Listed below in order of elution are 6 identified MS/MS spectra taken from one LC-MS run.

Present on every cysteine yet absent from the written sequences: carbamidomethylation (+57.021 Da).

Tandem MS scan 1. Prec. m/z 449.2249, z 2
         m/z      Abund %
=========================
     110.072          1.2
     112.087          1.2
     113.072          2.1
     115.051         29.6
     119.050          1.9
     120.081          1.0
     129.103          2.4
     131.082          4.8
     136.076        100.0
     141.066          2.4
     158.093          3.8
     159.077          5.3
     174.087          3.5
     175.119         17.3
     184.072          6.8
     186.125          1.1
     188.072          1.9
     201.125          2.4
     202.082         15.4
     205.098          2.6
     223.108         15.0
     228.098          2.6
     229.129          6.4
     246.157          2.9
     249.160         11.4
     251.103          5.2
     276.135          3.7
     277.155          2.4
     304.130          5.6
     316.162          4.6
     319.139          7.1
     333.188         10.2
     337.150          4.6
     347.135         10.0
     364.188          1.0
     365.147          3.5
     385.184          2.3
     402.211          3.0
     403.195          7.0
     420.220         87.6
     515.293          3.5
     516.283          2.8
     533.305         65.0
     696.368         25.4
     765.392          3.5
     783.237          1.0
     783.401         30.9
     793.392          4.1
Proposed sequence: (+43.01)-ASYISSAR (high, 99%)
Assignments: 136.08 [imm Y]; 420.22 [y4]; 533.31 [y5]; 783.40 [y7]; 115.05 [b1]; 696.37 [y6]; 175.12 [y1]; 202.08 [b2]; 223.11 [int. SY-CO]; 249.16 [int. YI-CO]; 333.19 [y3]; 347.14 [b3-H2O]; 403.20 [y4-NH3]; 184.07 [b2-H2O]; 229.13 [y2-NH3]; 159.08 [int. SA]; 251.10 [int. SY]; 131.08 [int. SA-CO]; 316.16 [y3-NH3]; 337.15 [a3]; 158.09 [y1-NH3]; 515.29 [y5-H2O]; 365.15 [b3]; 765.39 [y7-H2O]; 174.09 [a2]; 402.21 [y4-H2O]; 246.16 [y2]; 516.28 [y5-NH3]; 141.07 [int. SA-H2O]; 201.13 [int. IS]; 277.16 [int. YI]; 112.09 [imm R-NH3]; 364.19 [int. SYI]

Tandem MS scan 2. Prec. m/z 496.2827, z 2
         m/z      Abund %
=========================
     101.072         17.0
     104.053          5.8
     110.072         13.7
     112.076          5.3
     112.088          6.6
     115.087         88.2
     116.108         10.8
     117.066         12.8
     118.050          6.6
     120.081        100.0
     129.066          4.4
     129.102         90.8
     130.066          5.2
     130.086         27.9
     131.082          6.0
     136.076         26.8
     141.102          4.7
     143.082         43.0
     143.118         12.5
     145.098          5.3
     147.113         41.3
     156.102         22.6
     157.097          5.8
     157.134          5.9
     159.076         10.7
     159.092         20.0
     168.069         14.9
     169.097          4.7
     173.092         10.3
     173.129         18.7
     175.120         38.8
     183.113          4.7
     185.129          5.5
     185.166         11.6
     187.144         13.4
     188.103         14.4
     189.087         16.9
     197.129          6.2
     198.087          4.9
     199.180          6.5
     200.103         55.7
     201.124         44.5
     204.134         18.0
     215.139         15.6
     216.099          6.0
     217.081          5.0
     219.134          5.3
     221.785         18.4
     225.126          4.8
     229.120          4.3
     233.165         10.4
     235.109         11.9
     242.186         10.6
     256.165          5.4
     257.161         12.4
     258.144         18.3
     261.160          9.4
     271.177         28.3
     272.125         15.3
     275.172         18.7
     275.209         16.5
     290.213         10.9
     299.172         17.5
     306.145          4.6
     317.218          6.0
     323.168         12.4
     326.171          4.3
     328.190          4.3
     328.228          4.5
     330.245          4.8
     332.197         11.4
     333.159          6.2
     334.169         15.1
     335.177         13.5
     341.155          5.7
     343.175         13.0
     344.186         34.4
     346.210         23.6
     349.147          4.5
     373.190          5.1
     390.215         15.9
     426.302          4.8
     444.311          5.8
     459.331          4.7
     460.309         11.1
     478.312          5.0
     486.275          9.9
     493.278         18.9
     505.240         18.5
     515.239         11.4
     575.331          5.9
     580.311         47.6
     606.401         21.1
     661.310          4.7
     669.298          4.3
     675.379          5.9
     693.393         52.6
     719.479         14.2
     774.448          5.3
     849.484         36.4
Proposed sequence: (+43.01)-VGVISFAQK (high, 99%)
Assignments: 120.08 [imm F]; 129.10 [y1-H2O]; 115.09 [a1]; 200.10 [b2]; 693.39 [y6]; 580.31 [y5]; 143.08 [b1]; 147.11 [y1]; 849.48 [y8]; 271.18 [a3]; 130.09 [y1-NH3]; 346.21 [y3]; 493.28 [y4]; 275.17 [y2]; 258.14 [y2-NH3]; 299.17 [b3]; 101.07 [imm Q]; 257.16 [y2-H2O]; 675.38 [y6-H2O]; 774.45 [y7-H2O]; 306.15 [int. SFA]

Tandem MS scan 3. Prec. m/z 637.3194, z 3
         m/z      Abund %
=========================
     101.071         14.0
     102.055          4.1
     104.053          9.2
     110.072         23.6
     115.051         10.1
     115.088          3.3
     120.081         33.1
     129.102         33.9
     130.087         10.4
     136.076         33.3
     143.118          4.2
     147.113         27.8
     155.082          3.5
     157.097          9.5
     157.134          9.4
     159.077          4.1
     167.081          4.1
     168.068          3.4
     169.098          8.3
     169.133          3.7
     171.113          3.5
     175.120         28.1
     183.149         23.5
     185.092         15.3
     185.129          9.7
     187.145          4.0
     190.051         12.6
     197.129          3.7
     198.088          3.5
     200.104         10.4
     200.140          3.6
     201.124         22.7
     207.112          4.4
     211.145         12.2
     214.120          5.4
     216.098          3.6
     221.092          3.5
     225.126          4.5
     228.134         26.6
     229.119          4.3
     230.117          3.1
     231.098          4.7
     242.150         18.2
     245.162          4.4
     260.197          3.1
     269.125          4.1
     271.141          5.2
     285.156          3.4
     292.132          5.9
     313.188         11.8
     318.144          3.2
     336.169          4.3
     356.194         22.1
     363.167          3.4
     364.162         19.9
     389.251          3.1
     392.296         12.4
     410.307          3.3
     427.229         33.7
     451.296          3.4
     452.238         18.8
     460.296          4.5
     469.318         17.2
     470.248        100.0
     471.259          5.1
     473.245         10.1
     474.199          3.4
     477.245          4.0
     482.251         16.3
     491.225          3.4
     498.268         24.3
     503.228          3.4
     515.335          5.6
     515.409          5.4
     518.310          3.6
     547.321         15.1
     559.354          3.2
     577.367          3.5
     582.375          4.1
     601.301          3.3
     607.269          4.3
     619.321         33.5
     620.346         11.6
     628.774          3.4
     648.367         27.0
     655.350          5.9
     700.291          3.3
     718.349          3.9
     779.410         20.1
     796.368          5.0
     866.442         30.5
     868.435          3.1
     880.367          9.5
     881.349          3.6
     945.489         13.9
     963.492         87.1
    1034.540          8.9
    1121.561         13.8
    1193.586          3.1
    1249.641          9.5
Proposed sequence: (+43.01)-ALQAAYGASAPSMTSATLR (high, 99%)
Assignments: 963.49 [y9]; 427.23 [b4]; 136.08 [imm Y]; 866.44 [y8]; 175.12 [y1]; 648.37 [y6]; 228.13 [b2]; 498.27 [b5]; 356.19 [b3]; 779.41 [y7]; 482.25 [y9++]; 547.32 [y5]; 101.07 [imm Q]; 945.49 [y9-H2O]; 1121.56 [y11]; 313.19 [int. LQA]; 473.25 [y9-H2O++]; 115.05 [b1]; 104.05 [imm M]; 1034.54 [y10]; 292.13 [int. AYG]; 271.14 [int. QAA]; 718.35 [b7]; 216.10 [int. GAS]; 200.14 [a2]; 198.09 [int. GAS-H2O]; 363.17 [int. AAYG]; 389.25 [y3]

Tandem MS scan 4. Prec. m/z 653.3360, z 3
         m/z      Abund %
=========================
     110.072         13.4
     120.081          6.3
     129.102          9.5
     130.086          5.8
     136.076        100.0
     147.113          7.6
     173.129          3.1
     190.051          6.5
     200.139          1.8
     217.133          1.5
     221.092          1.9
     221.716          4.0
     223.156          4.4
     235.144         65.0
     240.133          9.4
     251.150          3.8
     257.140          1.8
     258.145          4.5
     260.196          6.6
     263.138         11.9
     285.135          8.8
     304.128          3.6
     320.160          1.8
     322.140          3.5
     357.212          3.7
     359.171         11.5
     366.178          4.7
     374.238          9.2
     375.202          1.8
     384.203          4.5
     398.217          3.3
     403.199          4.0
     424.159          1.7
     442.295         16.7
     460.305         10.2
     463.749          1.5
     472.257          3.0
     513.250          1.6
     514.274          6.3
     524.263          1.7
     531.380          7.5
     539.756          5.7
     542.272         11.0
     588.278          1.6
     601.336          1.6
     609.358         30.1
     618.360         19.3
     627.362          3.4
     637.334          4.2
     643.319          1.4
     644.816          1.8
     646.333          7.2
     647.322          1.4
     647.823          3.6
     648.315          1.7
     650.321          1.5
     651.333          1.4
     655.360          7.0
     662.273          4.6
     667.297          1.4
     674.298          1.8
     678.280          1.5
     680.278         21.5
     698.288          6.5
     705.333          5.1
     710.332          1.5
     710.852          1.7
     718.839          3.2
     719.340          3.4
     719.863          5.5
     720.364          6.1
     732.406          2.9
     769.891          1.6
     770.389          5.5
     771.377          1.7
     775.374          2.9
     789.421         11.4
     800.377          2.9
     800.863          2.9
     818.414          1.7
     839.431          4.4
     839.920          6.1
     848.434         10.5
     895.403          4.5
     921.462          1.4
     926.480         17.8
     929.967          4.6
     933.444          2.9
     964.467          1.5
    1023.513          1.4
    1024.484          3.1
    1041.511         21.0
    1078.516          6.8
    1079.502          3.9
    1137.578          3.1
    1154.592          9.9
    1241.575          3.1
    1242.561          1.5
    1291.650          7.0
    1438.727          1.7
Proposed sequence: VYGTVFHIN(+0.98)HGNPFNLK (high, 99%)
Assignments: 136.08 [imm Y]; 235.14 [a2]; 1041.51 [y9]; 618.36 [y5]; 926.48 [y8]; 110.07 [imm H]; 263.14 [b2]; 359.17 [int. NPF]; 789.42 [y7]; 848.43 [y15++]; 1154.59 [y10]; 129.10 [y1-H2O]; 240.13 [int. GTV-H2O]; 374.24 [y3]; 285.14 [int. FH]; 147.11 [y1]; 646.33 [y11++]; 1291.65 [y11]; 260.20 [y2]; 120.08 [imm F]; 839.92 [y15-NH3++]; 720.36 [y12++ M+1]; 130.09 [y1-NH3]; 719.86 [y12++]; 366.18 [int. HIN(+0.98)]; 929.97 [y16++]; 384.20 [int. VFH]; 258.15 [int. GTV]; 223.16 [int. HI-CO]; 839.43 [y15-H2O++]; 403.20 [b4-H2O]; 251.15 [int. HI]; 357.21 [y3-NH3]; 304.13 [int. YGT-H2O]; 322.14 [int. YGT]; 719.34 [b13++]; 398.22 [int. FHI]; 1137.58 [y10-NH3]; 1024.48 [y9-NH3]; 472.26 [int. PFNL]; 732.41 [y6]; 221.09 [int. YG]; 375.20 [int. FNL]; 257.14 [int. FH-CO]; 320.16 [b3]; 424.16 [int. N(+0.98)HGN]; 1438.73 [y12]; 601.34 [y5-NH3]; 710.33 [b13-H2O++]; 463.75 [y8++]; 921.46 [y16-NH3++]; 647.32 [prec-H2O+++]

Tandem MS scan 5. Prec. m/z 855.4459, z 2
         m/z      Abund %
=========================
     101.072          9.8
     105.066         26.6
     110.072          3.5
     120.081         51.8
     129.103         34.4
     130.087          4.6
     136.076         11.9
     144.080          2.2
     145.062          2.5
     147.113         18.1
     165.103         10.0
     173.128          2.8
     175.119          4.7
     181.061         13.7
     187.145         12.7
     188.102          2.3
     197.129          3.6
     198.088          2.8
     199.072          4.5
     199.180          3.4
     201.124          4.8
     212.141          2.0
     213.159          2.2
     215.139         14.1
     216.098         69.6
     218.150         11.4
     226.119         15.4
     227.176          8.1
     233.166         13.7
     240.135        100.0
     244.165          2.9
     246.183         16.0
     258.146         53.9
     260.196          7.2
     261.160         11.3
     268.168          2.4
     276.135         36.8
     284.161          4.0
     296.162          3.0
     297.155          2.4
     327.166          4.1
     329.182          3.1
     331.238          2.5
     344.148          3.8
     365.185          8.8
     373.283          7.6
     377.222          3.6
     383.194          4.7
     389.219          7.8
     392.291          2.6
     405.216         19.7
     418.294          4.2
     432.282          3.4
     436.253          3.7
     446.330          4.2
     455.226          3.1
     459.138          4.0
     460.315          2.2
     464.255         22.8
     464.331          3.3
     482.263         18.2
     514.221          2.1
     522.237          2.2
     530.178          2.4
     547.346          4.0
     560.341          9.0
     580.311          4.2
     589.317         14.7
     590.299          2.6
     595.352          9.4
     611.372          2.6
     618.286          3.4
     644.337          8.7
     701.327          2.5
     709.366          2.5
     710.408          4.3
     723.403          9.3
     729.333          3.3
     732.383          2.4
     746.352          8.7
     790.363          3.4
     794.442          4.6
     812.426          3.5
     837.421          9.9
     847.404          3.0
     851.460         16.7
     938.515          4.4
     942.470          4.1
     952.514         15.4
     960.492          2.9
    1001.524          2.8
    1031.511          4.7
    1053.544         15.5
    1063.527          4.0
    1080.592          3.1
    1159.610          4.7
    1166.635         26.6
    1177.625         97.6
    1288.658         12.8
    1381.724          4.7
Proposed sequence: (+43.01)-TLFQPQTGAYQTLAK (high, 99%)
Assignments: 240.14 [b2-H2O]; 1177.63 [y11]; 258.15 [b2]; 120.08 [imm F]; 276.14 [int. FQ]; 129.10 [y1-H2O]; 405.22 [b3]; 147.11 [y1]; 851.46 [y8]; 226.12 [int. QP]; 952.51 [y9]; 589.32 [y11++]; 215.14 [int. TL]; 233.17 [int. LF-CO]; 1288.66 [y12-NH3]; 187.15 [int. TL-CO]; 136.08 [imm Y]; 218.15 [y2]; 261.16 [int. LF]; 101.07 [imm Q]; 723.40 [y6]; 560.34 [y5]; 644.34 [y12-H2O++]; 389.22 [int. LFQ]; 201.12 [y2-NH3]; 1159.61 [y11-H2O]; 794.44 [y7]; 130.09 [y1-NH3]; 580.31 [y11-H2O++]; 327.17 [int. PQT]; 377.22 [a3]; 197.13 [int. TL-H2O]; 432.28 [y4]; 618.29 [int. PQTGAY]; 455.23 [int. QPQT]; 331.24 [y3]; 145.06 [b1]

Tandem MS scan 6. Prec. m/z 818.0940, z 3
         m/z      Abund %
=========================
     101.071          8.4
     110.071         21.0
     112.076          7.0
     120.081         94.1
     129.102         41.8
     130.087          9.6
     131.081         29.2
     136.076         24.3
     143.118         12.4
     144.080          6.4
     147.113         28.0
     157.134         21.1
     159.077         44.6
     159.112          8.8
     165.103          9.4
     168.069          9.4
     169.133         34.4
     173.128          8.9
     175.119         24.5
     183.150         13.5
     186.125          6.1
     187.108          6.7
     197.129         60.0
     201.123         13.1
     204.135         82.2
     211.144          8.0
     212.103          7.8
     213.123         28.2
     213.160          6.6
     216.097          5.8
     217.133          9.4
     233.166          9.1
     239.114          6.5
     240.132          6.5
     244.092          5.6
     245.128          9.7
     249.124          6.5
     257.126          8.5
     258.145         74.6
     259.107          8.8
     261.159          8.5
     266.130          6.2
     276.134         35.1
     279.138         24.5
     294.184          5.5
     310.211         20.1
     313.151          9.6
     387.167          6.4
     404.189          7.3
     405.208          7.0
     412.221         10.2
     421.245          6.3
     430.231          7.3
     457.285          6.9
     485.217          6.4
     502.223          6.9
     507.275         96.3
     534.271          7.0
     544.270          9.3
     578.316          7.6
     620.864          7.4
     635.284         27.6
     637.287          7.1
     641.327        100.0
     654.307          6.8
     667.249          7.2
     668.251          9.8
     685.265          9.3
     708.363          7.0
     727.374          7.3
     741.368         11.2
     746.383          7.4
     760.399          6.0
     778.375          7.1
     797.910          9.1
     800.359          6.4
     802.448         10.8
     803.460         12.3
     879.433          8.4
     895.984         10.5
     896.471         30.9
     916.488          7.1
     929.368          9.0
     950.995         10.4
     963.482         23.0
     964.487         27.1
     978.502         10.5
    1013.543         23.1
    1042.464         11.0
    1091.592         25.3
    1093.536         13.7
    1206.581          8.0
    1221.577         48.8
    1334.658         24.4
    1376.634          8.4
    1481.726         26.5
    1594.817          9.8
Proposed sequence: SAVFQQPVIFLGADVTHPPAGDGK selected as M+1 (fairly high, 90%)
Assignments: 641.33 [y7]; 120.08 [imm F]; 204.14 [y2]; 258.15 [b3]; 197.13 [int. PV]; 1221.58 [y13]; 159.08 [b2]; 129.10 [y1-H2O]; 276.13 [int. FQ]; 169.13 [int. PV-CO]; 131.08 [a2]; 147.11 [y1]; 1481.73 [y15]; 1334.66 [y14]; 110.07 [imm H]; 310.21 [int. PVI]; 1093.54 [y11]; 201.12 [int. VT]; 741.37 [y15++]; 895.98 [y18++]; 978.50 [y10]; 951.00 [y19-H2O++]; 1594.82 [y16]; 130.09 [y1-NH3]; 544.27 [y6]; 797.91 [y16++]; 233.17 [int. IF-CO]; 173.13 [int. VT-CO]; 257.13 [int. QQ]; 261.16 [int. IF]; 879.43 [y9]; 101.07 [imm Q]; 404.19 [int. FQQ]; 778.38 [y8]; 405.21 [b4]; 187.11 [y2-NH3]; 213.16 [int. VI]; 240.13 [b3-H2O]; 239.11 [int. TH]; 186.13 [y2-H2O]; 244.09 [int. GAD]

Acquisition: The sample analysed here came from Homo sapiens. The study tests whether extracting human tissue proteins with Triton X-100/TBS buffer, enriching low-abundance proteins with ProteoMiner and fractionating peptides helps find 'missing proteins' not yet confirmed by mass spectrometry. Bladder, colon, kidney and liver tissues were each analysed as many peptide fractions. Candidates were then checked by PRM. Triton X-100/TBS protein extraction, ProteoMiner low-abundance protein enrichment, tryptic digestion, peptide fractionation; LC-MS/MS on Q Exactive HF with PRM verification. Sample conditions: material: liver tissue; method: LC-MS/MS, Q Exactive HF. Enzyme used for proteolysis: trypsin. Dissociation method: HCD.